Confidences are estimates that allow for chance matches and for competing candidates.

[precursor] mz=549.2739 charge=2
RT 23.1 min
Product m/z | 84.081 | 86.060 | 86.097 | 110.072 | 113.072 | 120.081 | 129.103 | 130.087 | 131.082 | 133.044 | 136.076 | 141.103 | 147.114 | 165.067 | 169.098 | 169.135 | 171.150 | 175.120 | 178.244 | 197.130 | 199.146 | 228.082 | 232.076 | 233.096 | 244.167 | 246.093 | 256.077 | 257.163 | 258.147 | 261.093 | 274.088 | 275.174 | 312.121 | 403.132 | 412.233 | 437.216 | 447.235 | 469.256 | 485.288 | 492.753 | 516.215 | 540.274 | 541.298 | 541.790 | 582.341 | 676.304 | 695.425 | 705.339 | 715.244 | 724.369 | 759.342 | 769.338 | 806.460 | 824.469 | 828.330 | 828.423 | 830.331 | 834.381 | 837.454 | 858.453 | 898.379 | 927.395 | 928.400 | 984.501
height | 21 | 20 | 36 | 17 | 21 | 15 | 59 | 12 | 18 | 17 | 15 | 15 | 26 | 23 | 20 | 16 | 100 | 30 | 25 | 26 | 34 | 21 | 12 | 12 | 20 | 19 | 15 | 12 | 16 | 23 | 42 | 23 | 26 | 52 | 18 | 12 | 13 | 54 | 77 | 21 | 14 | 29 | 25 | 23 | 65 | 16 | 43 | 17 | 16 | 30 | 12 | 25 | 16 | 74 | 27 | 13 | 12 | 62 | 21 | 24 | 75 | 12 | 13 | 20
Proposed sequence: (+42.01)-AC(+57.02)EILGHQK
ID confidence: 0.90
Chemical formula: C46H76N14O15S
Theoretical neutral mass: 1096.5335 Da
Error: -0.3 ppm
Share of listed intensity explained: 43%
Order not shown by the fragments: none
Ions assigned:
y7 824.469
y5 582.341
y1-H2O 129.103
y4 469.256
b3 403.132
y6 695.425
b2 274.088
L/I immonium 86.097
precursor-H2O²⁺ 540.274
y1 147.114
y2 275.174
K-NH3 immonium 84.081
y8²⁺ 492.753
y8 984.501
a1 86.060
a2 246.093
y3 412.233
H immonium 110.072
C(cam) immonium 133.044
y2-NH3 258.147
y7-H2O 806.460
b2-H2O 256.077
b4 516.215
y1-NH3 130.087
y2-H2O 257.163

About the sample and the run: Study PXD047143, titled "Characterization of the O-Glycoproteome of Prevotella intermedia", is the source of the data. The material is from Prevotella intermedia ATCC 25611 = DSM 20706. Conditions of this sample: strain: ATCC 25611. The digesting enzyme was trypsin. Instrument: Orbitrap Fusion Lumos (fragmentation by HCD).